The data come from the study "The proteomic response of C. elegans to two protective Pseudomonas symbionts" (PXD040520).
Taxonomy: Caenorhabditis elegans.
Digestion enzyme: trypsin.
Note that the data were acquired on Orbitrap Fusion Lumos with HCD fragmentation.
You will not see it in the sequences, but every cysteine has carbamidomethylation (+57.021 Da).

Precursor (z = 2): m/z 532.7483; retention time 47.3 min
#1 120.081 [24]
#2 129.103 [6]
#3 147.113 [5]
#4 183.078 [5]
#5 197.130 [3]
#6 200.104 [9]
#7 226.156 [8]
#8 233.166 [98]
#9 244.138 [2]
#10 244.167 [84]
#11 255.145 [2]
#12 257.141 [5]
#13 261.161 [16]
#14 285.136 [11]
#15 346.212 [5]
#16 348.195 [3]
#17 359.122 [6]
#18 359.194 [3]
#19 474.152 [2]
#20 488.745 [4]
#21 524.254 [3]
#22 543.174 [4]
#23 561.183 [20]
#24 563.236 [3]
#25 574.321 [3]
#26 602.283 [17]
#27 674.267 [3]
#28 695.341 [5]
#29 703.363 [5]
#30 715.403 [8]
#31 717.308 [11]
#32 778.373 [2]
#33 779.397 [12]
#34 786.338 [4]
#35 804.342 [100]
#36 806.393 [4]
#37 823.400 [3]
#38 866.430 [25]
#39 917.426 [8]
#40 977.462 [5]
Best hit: FISDGGEDPK [0.99]
Elemental formula: C46H69N11O18
Precursor error: -0.1 ppm
Matched intensity: 72%
Backbone bonds with an ion: 7 of 9
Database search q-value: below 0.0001
Protein: Puromycin-sensitive aminopeptidase (pam-1, Q4TT88)
Position in protein: 551-560
Observed mass: 1063.482 Da
Stretches of unproven order: G5-E7
Ions assigned: 120.081 -> Imm-F, 129.103 -> y1-H2O+, 147.113 -> y1+, 226.156 -> y2-H2O+, 233.166 -> a2+, 244.167 -> y2+, 261.161 -> b2+, 348.195 -> b3+, 359.122 -> internal-DGGE, 359.194 -> y3+, 602.283 -> y6+, 717.308 -> y7+, 786.338 -> y8-H2O+, 804.342 -> y8+, 917.426 -> y9+